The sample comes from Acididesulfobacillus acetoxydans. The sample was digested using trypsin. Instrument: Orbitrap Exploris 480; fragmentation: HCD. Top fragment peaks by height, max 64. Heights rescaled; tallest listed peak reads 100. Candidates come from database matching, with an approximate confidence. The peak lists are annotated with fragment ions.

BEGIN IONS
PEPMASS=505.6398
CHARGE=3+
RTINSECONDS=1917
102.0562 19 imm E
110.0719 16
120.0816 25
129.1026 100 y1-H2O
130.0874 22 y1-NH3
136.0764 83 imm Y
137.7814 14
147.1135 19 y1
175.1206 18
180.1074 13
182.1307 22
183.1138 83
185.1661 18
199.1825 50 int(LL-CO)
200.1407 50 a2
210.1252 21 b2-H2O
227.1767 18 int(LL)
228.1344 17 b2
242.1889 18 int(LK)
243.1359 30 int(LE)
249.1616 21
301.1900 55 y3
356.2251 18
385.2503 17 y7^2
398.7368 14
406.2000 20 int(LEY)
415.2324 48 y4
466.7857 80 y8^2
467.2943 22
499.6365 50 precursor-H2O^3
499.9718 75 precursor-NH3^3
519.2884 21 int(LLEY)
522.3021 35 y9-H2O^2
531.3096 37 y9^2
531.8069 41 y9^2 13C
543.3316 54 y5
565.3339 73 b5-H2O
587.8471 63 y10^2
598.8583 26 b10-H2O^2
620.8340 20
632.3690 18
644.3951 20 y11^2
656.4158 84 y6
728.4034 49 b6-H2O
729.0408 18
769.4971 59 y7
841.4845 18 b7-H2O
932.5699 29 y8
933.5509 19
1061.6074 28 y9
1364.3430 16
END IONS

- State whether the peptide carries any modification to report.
  None.

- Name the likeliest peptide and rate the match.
  1) QVLLEYLLKNPGK, probability 99%

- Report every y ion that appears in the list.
  y1, y3, y4, y5, y6, y7, y8, y9, y10 and y11.

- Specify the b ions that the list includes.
  b2.

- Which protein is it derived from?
  ABC-type sugar transport system, periplasmic component (DEACI_0325, A0A8S0W1Q1), residues 216 to 228.